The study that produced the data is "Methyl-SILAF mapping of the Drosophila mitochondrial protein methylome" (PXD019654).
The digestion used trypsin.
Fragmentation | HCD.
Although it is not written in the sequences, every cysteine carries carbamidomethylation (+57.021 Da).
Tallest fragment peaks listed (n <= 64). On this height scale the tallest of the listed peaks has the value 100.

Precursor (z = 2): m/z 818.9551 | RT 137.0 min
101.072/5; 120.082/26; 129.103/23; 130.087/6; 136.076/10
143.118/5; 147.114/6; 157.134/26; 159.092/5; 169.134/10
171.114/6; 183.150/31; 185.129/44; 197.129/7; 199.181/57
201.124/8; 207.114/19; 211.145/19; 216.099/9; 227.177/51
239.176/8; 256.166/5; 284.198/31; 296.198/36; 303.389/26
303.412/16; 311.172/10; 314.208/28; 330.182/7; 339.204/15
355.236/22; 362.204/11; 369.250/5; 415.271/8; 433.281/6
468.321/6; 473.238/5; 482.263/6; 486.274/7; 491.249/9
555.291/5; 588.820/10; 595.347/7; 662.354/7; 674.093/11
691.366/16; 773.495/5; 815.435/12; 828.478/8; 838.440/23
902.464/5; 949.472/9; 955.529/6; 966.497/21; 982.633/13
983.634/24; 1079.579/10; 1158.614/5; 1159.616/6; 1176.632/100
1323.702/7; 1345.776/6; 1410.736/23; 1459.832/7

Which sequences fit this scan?
#1 LLSFPIQFSLESQK | confident

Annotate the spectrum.
147.114 (y1+), 362.204 (y3+), 491.249 (y4+), 691.366 (y6+), 838.440 (y7+), 966.497 (y8+), 1079.579 (y9+), 1176.632 (y10+), 588.820 (y10++), 1323.702 (y11+), 662.354 (y11++), 1410.736 (y12+), 227.177 (b2+), 314.208 (b3+), 129.103 (y1-H2O+), 130.087 (y1-NH3+), 473.238 (y4-H2O+), 949.472 (y8-NH3+), 1158.614 (y10-H2O+), 1159.616 (y10-NH3+), 296.198 (b3-H2O+), 199.181 (a2+), 183.150 (int. PI-CO), 201.124 (int. LS), 211.145 (int. PI), 216.099 (int. SQ), 339.204 (int. PIQ), 486.274 (int. FPIQ), 101.072 (imm. Q), 120.082 (imm. F)